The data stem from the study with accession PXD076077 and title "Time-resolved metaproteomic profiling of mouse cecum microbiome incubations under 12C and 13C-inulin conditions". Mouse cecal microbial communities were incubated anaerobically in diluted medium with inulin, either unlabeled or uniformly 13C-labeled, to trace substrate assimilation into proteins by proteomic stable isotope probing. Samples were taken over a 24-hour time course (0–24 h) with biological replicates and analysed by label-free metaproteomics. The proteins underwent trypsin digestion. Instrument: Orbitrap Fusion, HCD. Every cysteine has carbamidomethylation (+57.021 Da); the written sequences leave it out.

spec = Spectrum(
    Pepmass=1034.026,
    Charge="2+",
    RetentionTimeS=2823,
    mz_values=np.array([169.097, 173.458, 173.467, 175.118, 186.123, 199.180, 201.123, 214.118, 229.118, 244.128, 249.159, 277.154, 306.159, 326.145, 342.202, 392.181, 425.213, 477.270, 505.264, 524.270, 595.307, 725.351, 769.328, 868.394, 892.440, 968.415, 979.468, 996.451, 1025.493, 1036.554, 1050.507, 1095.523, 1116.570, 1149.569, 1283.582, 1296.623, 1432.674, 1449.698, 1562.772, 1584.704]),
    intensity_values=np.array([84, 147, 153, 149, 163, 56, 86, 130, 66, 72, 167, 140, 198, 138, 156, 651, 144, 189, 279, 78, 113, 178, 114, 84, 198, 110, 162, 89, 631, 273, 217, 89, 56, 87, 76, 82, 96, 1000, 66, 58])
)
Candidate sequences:
#1 YIDLIPNNVPHAATCNVR: 0.90
Mods: only the fixed ones
Molecular formula: C90H143N27O27S
Matched intensity: 64%
Bond coverage: 6 of 17
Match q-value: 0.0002
Observed mass: 2066.037 Da
Order not shown by the fragments: Y1-I2, P6-V9, P10-V17
Fragment annotation: 175.118 = y1, 186.123 = internal NV-CO, 201.123 = internal ID-CO, 214.118 = internal NV, 229.118 = internal ID, 244.128 = internal AAT, 249.159 = a2, 277.154 = b2, 326.145 = internal PNN, 342.202 = internal IDL, 392.181 = b3, 425.213 = internal PNNV, 477.270 = a4, 505.264 = b4, 725.351 = y13²⁺, 1025.493 = y9, 1432.674 = y13-NH3, 1449.698 = y13, 1562.772 = y14